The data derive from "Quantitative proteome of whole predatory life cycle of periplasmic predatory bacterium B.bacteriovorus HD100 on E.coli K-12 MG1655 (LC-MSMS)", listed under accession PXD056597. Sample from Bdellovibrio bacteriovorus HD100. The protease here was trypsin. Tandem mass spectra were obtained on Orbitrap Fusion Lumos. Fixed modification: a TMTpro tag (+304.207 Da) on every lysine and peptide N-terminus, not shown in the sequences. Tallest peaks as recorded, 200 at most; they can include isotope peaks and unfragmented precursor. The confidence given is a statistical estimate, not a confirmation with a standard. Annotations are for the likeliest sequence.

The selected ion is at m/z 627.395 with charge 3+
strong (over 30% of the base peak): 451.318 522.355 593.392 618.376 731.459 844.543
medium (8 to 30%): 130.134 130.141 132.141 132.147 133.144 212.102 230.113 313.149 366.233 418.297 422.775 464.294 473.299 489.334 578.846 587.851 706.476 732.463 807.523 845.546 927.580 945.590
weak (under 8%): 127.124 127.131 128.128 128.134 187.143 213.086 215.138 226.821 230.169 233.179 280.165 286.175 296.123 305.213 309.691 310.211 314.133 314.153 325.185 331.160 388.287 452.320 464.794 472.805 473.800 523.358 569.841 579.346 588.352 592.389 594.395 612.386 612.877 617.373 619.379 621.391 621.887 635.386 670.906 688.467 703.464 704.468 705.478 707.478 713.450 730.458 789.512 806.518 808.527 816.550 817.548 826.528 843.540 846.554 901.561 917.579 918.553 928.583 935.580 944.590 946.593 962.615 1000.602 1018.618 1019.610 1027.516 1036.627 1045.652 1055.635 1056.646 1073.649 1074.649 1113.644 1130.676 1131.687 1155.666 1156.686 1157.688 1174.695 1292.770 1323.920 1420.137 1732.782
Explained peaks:
451.318  y1 +K
522.355  y2 +A
593.392  y3 +A
706.476  y4 +L
807.523  y5 +T
935.580  y6 +Q
1036.627  y7 +T
418.297  b1 +L
489.334  b2 +A
618.376  b3 +E
731.459  b4 +L
844.543  b5 +I
945.590  b6 +T
1073.649  b7 +Q
1174.695  b8 +T
688.467  y4-H2O
789.512  y5-H2O
917.579  y6-H2O
918.553  y6-NH3
1018.618  y7-H2O
713.450  b4-H2O
826.528  b5-H2O
927.580  b6-H2O
1055.635  b7-H2O
1156.686  b8-H2O
703.464  a4
816.550  a5
1045.652  a7
621.391  parent-H2O+++
187.143  int. IT-CO
212.102  int. TQ-H2O
215.138  int. IT
230.113  int. TQ
286.175  int. TLA
313.149  int. TQT-H2O
331.160  int. TQT
305.213  whole tag
127.124  tag reporter
127.131  tag reporter
128.128  tag reporter
128.134  tag reporter
130.134  tag reporter
130.141  tag reporter
132.141  tag reporter
132.147  tag reporter
133.144  tag reporter
314.153  int. TQT-H2O 13C
452.320  y1 13C
523.358  y2 13C
594.395  y3 13C
619.379  b3 13C
704.468  a4 13C
707.478  y4 13C
732.463  b4 13C
808.527  y5 13C
817.548  a5 13C
845.546  b5 13C
846.554  b5 13C2
928.583  b6-H2O 13C
946.593  b6 13C
1056.646  b7-H2O 13C
1074.649  b7 13C
1157.688  b8-H2O 13C
Sequence: LAELITQTLAAK
Confidence: very high
Calculated monoisotopic mass: 1879.1639 Da
Backbone bonds with an ion: 11 of 11
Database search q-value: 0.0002
Protein match: Uncharacterized protein (Bd3582, Q6MHG3)
Observed mass: 1879.163 Da